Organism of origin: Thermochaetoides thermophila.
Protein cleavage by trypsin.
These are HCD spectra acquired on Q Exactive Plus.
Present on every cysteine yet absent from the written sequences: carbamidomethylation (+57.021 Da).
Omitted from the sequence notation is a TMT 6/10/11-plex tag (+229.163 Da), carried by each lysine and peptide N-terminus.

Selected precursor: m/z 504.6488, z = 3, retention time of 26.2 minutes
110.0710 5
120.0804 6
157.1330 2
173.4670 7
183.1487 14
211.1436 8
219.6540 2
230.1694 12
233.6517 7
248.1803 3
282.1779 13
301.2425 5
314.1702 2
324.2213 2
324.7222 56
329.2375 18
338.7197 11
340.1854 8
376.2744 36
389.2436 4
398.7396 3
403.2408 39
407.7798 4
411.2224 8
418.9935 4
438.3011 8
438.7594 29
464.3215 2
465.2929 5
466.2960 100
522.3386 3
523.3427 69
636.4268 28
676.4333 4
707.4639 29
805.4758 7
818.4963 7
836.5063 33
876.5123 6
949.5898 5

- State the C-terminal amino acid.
  It is lysine (K).

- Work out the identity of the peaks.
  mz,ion
110.0710,immonium H
120.0804,immonium F
183.1487,int PL-28
211.1436,int PL
230.1694,cleaved tag
233.6517,b2^2+
282.1779,b3^2+
301.2425,a1
314.1702,int LEA
329.2375,b1
338.7197,b4^2+
340.1854,int PLE
376.2744,y1
403.2408,b5^2+
411.2224,int PLEA
438.3011,a2
438.7594,b6^2+
466.2960,b2
523.3427,y2
636.4268,y3
676.4333,b4
707.4639,y4
805.4758,b5
818.4963,y5-18
836.5063,y5
876.5123,b6
949.5898,y6

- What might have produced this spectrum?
    VHPLEALFK [99%]

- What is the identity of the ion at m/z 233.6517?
  The annotation at m/z 233.6517 is b2^2+, which stands for the first 2 residues (VH), charge 2+.

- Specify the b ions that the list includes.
  b1, b2, b3, b4, b5 and b6.

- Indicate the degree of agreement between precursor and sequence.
  Calculated m/z: 504.6499; error: -2.1 ppm.